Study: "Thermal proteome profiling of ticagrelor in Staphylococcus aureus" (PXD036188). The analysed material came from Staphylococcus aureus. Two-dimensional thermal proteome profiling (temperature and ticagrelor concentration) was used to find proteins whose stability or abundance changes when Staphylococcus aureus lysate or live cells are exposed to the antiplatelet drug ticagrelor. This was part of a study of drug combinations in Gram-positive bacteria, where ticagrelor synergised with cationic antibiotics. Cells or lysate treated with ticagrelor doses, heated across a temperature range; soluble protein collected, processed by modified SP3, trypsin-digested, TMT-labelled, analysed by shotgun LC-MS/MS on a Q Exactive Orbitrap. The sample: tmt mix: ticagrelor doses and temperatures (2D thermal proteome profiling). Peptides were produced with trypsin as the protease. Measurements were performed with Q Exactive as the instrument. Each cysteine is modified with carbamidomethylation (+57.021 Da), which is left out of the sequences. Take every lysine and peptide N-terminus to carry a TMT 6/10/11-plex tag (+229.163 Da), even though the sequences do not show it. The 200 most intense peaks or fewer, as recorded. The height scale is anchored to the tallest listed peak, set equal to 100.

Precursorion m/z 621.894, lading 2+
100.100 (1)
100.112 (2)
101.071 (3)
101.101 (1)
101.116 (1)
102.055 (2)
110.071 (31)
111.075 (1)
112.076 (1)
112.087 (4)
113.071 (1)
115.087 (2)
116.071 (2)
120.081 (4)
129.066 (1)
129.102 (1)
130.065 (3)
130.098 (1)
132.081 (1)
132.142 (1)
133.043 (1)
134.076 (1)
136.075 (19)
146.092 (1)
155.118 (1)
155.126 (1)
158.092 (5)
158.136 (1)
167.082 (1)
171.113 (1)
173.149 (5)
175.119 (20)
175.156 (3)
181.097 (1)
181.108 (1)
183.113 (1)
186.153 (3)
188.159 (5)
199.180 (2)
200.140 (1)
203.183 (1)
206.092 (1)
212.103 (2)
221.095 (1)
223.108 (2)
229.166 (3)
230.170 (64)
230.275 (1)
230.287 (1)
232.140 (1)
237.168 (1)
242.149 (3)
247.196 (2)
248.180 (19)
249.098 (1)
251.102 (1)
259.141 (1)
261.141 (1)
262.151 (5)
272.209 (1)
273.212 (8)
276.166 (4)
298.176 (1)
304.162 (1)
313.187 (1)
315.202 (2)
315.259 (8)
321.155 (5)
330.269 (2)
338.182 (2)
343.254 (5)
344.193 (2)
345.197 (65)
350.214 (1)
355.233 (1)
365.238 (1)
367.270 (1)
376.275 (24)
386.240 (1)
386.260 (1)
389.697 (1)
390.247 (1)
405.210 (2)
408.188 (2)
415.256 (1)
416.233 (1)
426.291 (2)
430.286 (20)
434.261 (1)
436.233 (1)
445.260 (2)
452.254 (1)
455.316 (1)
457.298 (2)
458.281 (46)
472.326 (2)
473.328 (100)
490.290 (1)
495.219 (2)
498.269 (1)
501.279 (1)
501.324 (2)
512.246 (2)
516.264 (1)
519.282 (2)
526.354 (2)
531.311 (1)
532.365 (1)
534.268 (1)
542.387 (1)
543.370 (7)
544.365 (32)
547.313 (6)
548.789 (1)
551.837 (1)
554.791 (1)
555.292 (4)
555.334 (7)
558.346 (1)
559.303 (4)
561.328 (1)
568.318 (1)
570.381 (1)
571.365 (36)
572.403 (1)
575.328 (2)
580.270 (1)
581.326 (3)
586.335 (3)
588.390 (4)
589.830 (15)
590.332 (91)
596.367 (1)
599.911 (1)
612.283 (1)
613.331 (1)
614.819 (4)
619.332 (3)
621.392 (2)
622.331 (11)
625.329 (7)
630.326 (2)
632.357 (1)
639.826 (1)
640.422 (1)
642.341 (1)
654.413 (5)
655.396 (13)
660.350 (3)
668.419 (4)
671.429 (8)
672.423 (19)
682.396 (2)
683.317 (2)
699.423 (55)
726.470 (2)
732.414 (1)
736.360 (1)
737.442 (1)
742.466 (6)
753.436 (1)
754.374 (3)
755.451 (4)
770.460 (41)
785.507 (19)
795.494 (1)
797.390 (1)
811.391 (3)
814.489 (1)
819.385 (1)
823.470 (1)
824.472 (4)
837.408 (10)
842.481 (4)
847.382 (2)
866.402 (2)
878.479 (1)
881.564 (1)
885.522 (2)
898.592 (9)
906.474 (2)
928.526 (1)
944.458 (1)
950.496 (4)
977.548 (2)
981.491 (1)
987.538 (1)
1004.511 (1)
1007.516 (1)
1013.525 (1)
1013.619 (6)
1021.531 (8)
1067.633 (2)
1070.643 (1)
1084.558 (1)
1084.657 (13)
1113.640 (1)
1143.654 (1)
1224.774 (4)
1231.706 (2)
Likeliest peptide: DIIQAPK
Match confidence: 99%
Modified residues: only the fixed ones | Molecular formula: C51[13C]8H101N11[15N]2O15 | Calculated mass: 1241.7749 Da | Share of listed intensity explained: 52% | Observed mass: 1241.773 Da
Peak identities: [(473.328, "y2"), (345.197, "b1"), (230.170, "whole tag"), (699.423, "b4"), (458.281, "b2"), (770.460, "b5"), (571.365, "b3"), (544.365, "y3"), (376.275, "y1"), (430.286, "a2"), (672.423, "y4"), (785.507, "y5"), (655.396, "y4-NH3"), (898.592, "y6"), (671.429, "a4"), (543.370, "a3"), (742.466, "a5"), (654.413, "y4-H2O"), (101.071, "Q immonium"), (242.149, "int IQ"), (526.354, "y3-H2O"), (682.396, "b4-NH3"), (313.187, "int IQA"), (753.436, "b5-NH3"), (355.233, "int IIQ"), (881.564, "y6-NH3"), (455.316, "y2-H2O")]